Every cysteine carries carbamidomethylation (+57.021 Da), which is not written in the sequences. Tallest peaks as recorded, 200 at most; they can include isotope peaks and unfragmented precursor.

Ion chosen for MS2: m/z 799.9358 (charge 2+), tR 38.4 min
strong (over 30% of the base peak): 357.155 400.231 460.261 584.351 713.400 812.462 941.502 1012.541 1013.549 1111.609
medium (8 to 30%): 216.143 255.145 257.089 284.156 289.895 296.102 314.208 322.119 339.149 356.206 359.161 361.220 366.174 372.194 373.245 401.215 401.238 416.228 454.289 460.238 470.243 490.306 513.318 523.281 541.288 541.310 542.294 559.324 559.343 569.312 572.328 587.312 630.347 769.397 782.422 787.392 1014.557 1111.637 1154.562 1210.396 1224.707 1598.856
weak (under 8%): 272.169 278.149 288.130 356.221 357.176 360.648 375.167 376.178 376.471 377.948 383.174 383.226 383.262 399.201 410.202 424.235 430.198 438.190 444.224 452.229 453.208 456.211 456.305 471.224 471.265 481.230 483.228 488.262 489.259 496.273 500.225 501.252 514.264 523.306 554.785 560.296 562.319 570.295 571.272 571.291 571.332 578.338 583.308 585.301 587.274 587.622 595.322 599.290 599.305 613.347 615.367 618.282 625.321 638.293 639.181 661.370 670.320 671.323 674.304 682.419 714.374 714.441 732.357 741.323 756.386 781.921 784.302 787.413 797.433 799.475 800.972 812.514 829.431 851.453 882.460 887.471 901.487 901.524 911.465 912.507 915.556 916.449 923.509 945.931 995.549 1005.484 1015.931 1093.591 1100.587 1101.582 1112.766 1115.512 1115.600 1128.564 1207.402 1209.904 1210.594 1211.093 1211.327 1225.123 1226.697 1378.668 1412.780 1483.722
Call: WSTLVAEVEALQPR (prob. 99%)
Molecular formula: C72H115N19O22 | Theoretical neutral mass: 1597.8464 Da | Matched intensity: 49% | Bond coverage: 11 of 13 | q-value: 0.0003 | Source protein: Utrophin (Utrn, E9Q6R7) | Organism: Mus musculus
Peaks accounted for: y9 1012.541, y8 941.502, y10 1111.609, b3-18 357.155, y7 812.462, y6 713.400, y5 584.351, y3 400.231, y9 13C 1013.549, y9 13C2 1014.557, b4-18 470.243, STLV internal 401.238, parent 1598.856, y4 513.318, b5 587.312, b5-18 569.312, a5 559.324, b7-18 769.397, TLV internal 314.208, y2-17 255.145, b7 787.392, y11 1224.707, b3 375.167, y2 272.169, y13 1412.780, y10-18 1093.591, y8(2+) 471.265, y8-18 923.509

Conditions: Taxon: Mus musculus. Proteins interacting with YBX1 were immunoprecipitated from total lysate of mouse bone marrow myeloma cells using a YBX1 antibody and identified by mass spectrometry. The proteins underwent trypsin digestion. Instrument: Q Exactive HF (fragmentation by CID).